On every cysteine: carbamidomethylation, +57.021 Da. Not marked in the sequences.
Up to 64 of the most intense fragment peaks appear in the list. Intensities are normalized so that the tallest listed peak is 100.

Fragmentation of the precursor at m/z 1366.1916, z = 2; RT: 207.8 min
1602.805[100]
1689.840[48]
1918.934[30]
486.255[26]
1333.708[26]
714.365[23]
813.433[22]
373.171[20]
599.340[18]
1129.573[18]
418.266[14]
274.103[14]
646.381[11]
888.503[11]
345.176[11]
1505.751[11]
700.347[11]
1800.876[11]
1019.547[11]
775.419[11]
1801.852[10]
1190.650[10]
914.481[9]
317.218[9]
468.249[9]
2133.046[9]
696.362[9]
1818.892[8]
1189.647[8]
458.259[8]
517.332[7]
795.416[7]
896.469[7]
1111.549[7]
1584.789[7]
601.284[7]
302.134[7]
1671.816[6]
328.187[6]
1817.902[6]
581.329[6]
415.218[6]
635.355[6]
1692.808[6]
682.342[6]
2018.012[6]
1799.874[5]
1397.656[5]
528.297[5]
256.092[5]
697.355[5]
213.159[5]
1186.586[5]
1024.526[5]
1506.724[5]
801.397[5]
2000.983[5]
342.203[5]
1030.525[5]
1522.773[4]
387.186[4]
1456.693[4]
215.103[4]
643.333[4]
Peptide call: ASDVLLDVTQSPGDGSGLMLEEVTGLK (prob. 0.99)
Elemental formula: C116H195N29O44S
Monoisotopic mass: 2730.3633 Da
Error: +1.9 ppm
Protein match: ATPase family gene 2 protein homolog A (AFG2A, Q8NB90)
Protein positions: 264-290
Species: Homo sapiens
Stretches of unproven order: A1-D3, G13-D14, G15-S16, G17-L18, G25-K27
Matched peaks: 213.16 = int VL, 215.10 = int DV, 256.09 = b3-H2O, 274.10 = b3, 302.13 = int SDV, 317.22 = y3, 328.19 = int DVL, 342.20 = int LLD, 345.18 = a4, 373.17 = b4, 387.19 = int EVTG, 415.22 = int SDVL, 418.27 = y4, 458.26 = a5, 468.25 = b5-H2O, 486.26 = b5, 517.33 = y5, 581.33 = b6-H2O, 599.34 = b6, 646.38 = y6, 696.36 = b7-H2O, 714.37 = b7, 775.42 = y7, 795.42 = b8-H2O, 813.43 = b8, 888.50 = y8, 896.47 = b9-H2O, 914.48 = b9, 1019.55 = y9, 1024.53 = b10-H2O, 1129.57 = b11, 1189.65 = y11, 1190.65 = y11 iso1, 1333.71 = y13, 1505.75 = y15, 1584.79 = y16-H2O, 1602.81 = y16, 1671.82 = y17-H2O, 1689.84 = y17, 1799.87 = y18-H2O, 1800.88 = y18-NH3, 1817.90 = y18, 1818.89 = y18 iso1, 1918.93 = y19, 2000.98 = y20-NH3, 2018.01 = y20, 2133.05 = y21

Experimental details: Taxonomy: Homo sapiens. Digestion protease: trypsin. MS2 fragmentation method: HCD.